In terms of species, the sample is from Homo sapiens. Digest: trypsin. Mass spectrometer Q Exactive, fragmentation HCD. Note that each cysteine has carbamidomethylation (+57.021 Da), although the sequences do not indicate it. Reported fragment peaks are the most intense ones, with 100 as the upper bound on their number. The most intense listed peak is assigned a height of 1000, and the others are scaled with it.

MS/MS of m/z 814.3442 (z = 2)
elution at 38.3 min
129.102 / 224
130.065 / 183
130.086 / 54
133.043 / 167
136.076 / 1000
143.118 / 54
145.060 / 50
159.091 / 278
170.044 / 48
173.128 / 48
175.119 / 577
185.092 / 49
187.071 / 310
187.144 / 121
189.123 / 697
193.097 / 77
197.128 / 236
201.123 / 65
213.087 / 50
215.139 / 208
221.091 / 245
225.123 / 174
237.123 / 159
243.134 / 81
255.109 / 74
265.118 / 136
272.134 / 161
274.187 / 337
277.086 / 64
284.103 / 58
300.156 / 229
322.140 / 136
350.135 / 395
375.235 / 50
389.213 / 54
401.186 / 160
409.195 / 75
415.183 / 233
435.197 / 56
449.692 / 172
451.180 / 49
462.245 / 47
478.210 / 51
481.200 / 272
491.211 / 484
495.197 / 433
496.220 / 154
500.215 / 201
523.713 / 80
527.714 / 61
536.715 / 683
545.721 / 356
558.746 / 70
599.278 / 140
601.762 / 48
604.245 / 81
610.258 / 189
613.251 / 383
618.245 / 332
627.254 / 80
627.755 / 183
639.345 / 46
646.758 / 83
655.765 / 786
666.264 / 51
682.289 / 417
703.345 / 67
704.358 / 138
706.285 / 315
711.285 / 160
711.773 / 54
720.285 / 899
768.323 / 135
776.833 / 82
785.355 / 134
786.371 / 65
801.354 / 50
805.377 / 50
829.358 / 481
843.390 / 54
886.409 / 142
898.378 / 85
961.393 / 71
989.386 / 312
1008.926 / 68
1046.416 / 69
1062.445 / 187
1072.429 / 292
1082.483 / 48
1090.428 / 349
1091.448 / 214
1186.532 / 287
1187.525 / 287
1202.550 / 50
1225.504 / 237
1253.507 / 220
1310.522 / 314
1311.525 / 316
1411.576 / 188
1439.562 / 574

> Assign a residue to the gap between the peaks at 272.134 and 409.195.
Measured gap 137.061 versus residue mass 137.059: a match to histidine (H).

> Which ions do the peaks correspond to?
133.04 is imm C(cam) | 136.08 is imm Y | 145.06 is internal SG | 187.07 is internal GE | 189.12 is y2 | 193.10 is internal YG-CO | 215.14 is internal EL-CO | 221.09 is internal YG | 225.12 is internal EL-H2O | 237.12 is internal TY-CO | 243.13 is internal EL | 255.11 is b2-NH3 | 265.12 is internal TY | 272.13 is b2 | 300.16 is y3-H2O | 322.14 is internal TYG | 350.14 is internal YGE | 409.20 is b3 | 415.18 is b7++ | 451.18 is internal TYGE | 478.21 is b4-H2O | 495.20 is b8++ | 536.72 is b9-H2O++ | 545.72 is b9++ | 618.25 is b10-H2O++ | 627.25 is b10++ | 646.76 is b11-H2O++ | 655.77 is b11++ | 682.29 is b6 | 711.29 is b12-H2O++ | 711.77 is b12-NH3++ | 720.29 is b12++ | 776.83 is b13++ | 829.36 is b7 | 961.39 is a8 | 989.39 is b8 | 1062.45 is a9 | 1072.43 is b9-H2O | 1090.43 is b9 | 1225.50 is a10 | 1253.51 is b10 | 1310.52 is b11 | 1311.53 is b11 isotope | 1411.58 is a12 | 1439.56 is b12

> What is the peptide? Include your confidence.
DRHSGEFCTYGELG, 0.99

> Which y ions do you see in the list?
y2.

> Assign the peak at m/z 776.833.
The peak at m/z 776.833 is assigned to b13++, which represents the first 13 residues (DRHSGEFCTYGEL), charge 2+.

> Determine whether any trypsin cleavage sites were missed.
Total missed: 1 (after R2).